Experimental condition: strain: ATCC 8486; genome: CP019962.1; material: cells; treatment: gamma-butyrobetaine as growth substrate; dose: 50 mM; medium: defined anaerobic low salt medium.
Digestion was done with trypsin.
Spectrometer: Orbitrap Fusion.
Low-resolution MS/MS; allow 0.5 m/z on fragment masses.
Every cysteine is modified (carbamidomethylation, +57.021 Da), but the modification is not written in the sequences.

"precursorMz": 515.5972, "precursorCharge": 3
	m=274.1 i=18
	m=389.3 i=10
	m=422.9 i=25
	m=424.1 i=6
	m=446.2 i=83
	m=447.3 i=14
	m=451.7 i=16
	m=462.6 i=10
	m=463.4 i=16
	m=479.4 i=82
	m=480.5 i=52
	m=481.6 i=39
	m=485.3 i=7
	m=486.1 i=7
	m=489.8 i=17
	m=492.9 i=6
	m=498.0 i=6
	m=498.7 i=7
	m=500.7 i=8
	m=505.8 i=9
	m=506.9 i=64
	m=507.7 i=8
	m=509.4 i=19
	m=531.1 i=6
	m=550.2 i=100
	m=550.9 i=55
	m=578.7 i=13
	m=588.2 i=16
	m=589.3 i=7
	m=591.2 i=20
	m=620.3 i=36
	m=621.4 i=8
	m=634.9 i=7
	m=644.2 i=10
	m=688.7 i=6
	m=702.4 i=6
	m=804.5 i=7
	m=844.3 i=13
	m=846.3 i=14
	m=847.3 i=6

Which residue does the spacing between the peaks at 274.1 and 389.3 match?
The two peaks differ by 115.2; this matches aspartate (D), residue mass 115.0.

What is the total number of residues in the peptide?
Number of residues: 15.

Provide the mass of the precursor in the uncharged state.
Subtract 1.00728 from the m/z and multiply the result by 3: 1543.770 Da.

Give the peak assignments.
274.1 y2 | 389.3 y3 | 446.2 y4 | 588.2 y6 | 634.9 y13 2+ | 591.2 b5 | 844.3 b8 | 422.9 b8 2+ | 479.4 b9 2+ | 550.2 b11 2+ | 578.7 b12 2+ | 505.8 b10-H2O 2+ | 447.3 y4 isotope | 589.3 y6 isotope

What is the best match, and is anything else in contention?
  M[Oxidation]ETNVPGVLAAGDVR (prob. 99%)

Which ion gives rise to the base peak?
At m/z 550.2: b11 2+, corresponding to the first 11 residues (METNVPGVLAA), charge 2+.

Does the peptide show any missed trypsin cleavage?
Missed cleavages: none.

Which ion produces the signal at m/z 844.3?
The identity of the m/z 844.3 peak is b8: the first 8 residues (METNVPGV), charge 1+.